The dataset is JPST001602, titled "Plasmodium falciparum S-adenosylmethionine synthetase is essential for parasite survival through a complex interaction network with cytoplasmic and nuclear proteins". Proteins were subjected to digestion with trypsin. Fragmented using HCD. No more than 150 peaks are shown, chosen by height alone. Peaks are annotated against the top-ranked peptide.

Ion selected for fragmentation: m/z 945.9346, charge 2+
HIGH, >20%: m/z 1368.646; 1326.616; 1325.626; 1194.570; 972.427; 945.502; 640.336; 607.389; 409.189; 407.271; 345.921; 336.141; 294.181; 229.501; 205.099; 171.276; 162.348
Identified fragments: {"294.18": "y2", "407.27": "y3", "607.39": "y5", "1325.63": "y11", "205.10": "b2", "336.14": "b3"}
Leading candidate: FGMTEMDDDIESLLFK
Posterior probability: 90%
Chemical formula: C83H127N17O29S2 | Calculated monoisotopic mass: 1889.8427 Da | Mass error: +6.3 ppm | Share of listed intensity explained: 43% | Neutral mass: 1889.855 Da